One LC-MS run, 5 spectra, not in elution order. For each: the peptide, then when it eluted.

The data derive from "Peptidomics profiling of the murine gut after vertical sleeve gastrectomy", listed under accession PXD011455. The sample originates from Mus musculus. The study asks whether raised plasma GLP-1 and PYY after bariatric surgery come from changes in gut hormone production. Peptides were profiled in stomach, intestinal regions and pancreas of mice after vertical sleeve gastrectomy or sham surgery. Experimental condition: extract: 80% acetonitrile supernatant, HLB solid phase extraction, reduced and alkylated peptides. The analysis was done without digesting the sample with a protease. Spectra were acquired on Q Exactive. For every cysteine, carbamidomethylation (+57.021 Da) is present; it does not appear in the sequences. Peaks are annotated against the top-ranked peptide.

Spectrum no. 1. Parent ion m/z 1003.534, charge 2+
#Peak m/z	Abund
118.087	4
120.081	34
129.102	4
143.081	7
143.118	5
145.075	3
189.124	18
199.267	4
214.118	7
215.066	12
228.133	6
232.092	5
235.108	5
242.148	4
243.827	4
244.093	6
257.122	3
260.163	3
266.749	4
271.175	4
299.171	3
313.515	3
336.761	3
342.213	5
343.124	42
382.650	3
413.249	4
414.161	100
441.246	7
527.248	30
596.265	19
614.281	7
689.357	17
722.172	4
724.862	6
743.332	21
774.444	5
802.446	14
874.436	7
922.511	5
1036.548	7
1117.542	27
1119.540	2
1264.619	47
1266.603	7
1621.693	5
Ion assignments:
118.087	y1
189.124	y2
260.163	y3
215.066	b2
343.124	b3
414.161	b4
527.248	b5
614.281	b6
874.436	b8
1117.542	b10
1264.619	b11
689.357	b12++
724.862	b13++
242.148	y3-H2O
596.265	b6-H2O
743.332	b7-H2O
143.081	internal AA
214.118	internal AAA
228.133	internal GGI
235.108	internal SF
244.093	internal DQ
299.171	internal LAGG
120.081	imm. F
Best match: (+42.01)-GDQALSFLKDFLAGGIAAAV (99%)
Elution time: 20.9 minutes

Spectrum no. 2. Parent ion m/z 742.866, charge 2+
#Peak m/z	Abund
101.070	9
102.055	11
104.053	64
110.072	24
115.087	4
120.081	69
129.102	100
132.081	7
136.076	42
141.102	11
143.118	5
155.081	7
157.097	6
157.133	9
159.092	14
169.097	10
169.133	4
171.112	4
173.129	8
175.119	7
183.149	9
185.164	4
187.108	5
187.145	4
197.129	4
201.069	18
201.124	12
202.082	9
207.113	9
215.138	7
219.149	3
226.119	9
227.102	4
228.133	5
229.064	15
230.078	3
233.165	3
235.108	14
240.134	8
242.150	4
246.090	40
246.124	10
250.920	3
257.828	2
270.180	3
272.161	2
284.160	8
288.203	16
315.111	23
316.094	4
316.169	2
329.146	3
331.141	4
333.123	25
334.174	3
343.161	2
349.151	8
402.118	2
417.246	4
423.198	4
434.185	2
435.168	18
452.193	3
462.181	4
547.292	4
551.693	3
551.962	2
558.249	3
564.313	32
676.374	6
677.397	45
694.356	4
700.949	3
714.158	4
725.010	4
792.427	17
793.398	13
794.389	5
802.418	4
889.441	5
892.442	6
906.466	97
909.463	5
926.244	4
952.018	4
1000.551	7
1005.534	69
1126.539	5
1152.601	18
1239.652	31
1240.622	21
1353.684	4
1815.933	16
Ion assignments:
288.203	y2
417.246	y3
564.313	y4
677.397	y5
792.427	y6
906.466	y7
1005.534	y8
1152.601	y9
1353.684	y11
246.090	b2
333.123	b3
547.292	y4-NH3
889.441	y7-NH3
229.064	b2-NH3
315.111	b3-H2O
316.094	b3-NH3
462.181	b4-H2O
202.082	internal NS
207.113	internal SF-CO
230.078	internal ND
235.108	internal SF
329.146	internal VND
331.141	internal NSF-H2O
334.174	internal SFV
343.161	internal NDI
349.151	internal NSF
102.055	imm. E
104.053	imm. M
120.081	imm. F
Best match: MNSFVNDIFERI (99%)
Elution time: 13.1 minutes

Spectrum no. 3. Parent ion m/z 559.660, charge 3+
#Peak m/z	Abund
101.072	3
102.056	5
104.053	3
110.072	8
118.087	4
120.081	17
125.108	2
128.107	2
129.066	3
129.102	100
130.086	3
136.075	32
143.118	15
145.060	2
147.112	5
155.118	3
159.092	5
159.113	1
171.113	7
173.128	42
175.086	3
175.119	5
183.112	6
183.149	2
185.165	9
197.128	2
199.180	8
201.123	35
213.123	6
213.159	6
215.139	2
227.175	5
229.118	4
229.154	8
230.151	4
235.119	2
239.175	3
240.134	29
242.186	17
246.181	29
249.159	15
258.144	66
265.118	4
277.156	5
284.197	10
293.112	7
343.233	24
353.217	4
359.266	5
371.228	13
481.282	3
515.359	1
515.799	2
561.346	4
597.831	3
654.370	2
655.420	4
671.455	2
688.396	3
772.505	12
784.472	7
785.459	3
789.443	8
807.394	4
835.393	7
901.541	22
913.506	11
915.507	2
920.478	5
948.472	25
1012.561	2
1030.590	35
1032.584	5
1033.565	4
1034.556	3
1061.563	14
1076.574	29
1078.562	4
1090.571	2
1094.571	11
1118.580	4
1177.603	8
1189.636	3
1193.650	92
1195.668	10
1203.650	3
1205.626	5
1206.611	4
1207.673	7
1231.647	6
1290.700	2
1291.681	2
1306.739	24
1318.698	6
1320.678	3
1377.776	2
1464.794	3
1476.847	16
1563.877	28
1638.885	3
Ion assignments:
118.087	y1
246.181	y2
359.266	y3
515.359	y5
671.455	y6
772.505	y7
901.541	y8
1030.590	y9
515.799	y9++
1193.650	y10
1306.739	y11
1476.847	y13
1563.877	y14
201.123	b2
258.144	b3
371.228	b4
1318.698	b12
229.154	y2-NH3
183.112	b2-H2O
240.134	b3-H2O
353.217	b4-H2O
173.128	a2
230.151	a3
343.233	a4
1290.700	a12
143.118	internal GL-CO
145.060	internal SG
171.113	internal GL
185.165	internal VL-CO
199.180	internal LI-CO
213.159	internal VL
227.175	internal LI
242.186	internal LK
249.159	internal IY-CO
265.118	internal YE-CO
277.156	internal IY
284.197	internal GLI
293.112	internal YE
102.056	imm. E
136.075	imm. Y
Best match: ISGLIYEETRGVLKV (99%)
Elution time: 9.6 minutes

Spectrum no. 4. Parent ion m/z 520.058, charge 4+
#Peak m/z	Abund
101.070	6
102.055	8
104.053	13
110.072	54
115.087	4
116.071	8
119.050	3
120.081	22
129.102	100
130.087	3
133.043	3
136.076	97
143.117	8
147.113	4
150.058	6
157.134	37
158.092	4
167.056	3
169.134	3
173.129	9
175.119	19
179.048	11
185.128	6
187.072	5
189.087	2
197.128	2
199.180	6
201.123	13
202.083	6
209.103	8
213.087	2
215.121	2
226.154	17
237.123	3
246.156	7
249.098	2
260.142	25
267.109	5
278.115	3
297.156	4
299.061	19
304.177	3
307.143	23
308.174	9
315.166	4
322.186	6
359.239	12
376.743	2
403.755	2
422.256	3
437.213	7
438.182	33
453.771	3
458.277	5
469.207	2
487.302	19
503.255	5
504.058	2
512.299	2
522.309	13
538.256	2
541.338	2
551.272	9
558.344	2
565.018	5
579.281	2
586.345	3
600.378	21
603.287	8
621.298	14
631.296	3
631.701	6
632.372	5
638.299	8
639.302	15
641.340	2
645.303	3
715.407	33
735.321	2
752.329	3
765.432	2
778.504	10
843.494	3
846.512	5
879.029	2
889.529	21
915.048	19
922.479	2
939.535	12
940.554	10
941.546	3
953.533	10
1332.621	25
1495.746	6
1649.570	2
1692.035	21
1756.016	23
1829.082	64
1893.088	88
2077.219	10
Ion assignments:
175.119	y1
246.156	y2
359.239	y3
487.302	y4
600.378	y5
715.407	y6
843.494	y7
422.256	y7++
940.554	y8
1756.016	y15
1893.088	y16
631.701	y16+++
185.128	b2
322.186	b3
158.092	y1-NH3
1829.082	y16-CH4SO
304.177	b3-H2O
157.134	a2
504.058	p-CH4SO++++
101.070	imm. Q
104.053	imm. M
110.072	imm. H
Best match: AIHAKRVTIM(+15.99)PKDIQLAR (99%)
Elution time: 4.2 minutes

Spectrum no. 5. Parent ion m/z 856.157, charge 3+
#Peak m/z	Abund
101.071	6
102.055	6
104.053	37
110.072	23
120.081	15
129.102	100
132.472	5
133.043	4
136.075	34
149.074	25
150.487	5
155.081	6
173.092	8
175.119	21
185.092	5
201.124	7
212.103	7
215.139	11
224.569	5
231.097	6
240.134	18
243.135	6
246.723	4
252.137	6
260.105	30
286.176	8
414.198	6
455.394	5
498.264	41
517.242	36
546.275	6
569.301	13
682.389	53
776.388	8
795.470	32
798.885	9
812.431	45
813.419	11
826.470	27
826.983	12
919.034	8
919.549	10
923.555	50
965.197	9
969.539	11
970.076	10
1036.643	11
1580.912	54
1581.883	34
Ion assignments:
175.119	y1
498.264	y4
569.301	y5
682.389	y6
795.470	y7
923.555	y8
1036.643	y9
1580.912	y14
826.470	y15++
260.105	b2
517.242	b4
155.081	internal TA-H2O
173.092	internal TA
185.092	internal PS
215.139	internal IT
243.135	internal EI
286.176	internal ITA
101.071	imm. Q
102.055	imm. E
104.053	imm. M
Best match: MQKEITALAPSTMKIKIIAPPER (99%)
Elution time: 8.6 minutes